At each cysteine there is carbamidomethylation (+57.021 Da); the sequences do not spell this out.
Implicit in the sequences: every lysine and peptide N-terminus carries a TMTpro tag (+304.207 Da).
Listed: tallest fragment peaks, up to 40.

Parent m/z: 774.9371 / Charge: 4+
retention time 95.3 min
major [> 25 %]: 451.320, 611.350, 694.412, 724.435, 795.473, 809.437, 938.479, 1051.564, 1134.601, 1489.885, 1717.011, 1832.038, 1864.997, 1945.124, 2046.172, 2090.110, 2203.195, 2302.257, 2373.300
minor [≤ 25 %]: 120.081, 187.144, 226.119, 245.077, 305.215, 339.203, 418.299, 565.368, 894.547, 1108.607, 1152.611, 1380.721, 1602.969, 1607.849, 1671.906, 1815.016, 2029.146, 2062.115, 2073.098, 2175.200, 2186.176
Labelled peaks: 451.320 = y1 +K | 611.350 = y2 +C | 724.435 = y3 +L | 795.473 = y4 +A | 894.547 = y5 +V | 1489.885 = y10 | 1602.969 = y11 +L | 1717.011 = y12 +N | 1832.038 = y13 +D | 1945.124 = y14 +L | 2046.172 = y15 +T | 418.299 = b1 +L | 565.368 = b2 +F | 694.412 = b3 +E | 809.437 = b4 +D | 938.479 = b5 +E | 1051.564 = b6 +L | 1152.611 = b7 +T | 1380.721 = b9 +LD | 1607.849 = b11 +NL | 1864.997 = b13 +TR | 2090.110 = b15 +PQ | 2203.195 = b16 +L | 2302.257 = b17 +V | 2373.300 = b18 +A | 1815.016 = y13-NH3 | 2029.146 = y15-NH3 | 1134.601 = b7-H2O | 2073.098 = b15-NH3 | 2186.176 = b16-NH3 | 2062.115 = a15 | 2175.200 = a16 | 226.119 = int PQ | 245.077 = int ED | 339.203 = int PQL | 120.081 = imm. F | 305.215 = tag ion
Putative IDs:
1) LFEDELTLDNLTRPQLVALCK - 0.99
Elemental formula: C126[13C]14H232N30[15N]4O41S
Calculated monoisotopic mass: 3095.7186 Da
Precursor error: +0.2 ppm
Explained intensity: 98%
Bonds covered: 18 of 20
Source protein: Mitochondrial proton/calcium exchanger protein (Letm1, Q5XIN6)
Neutral mass: 3095.719 Da
Order not shown by the fragments: T12-R13, P14-Q15

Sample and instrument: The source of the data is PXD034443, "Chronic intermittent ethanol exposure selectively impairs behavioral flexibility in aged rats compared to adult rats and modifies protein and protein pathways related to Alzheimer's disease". The sample originates from Rattus norvegicus. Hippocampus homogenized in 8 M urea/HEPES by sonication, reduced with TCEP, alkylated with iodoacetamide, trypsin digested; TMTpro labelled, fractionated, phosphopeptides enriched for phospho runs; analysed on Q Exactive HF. Sample details: material: hippocampus; time: aged (70 weeks old at start); tmt mix: ethanol gavage and water gavage rats; fraction: 10. The proteins had been digested by trypsin. Which instrument? Q Exactive HF.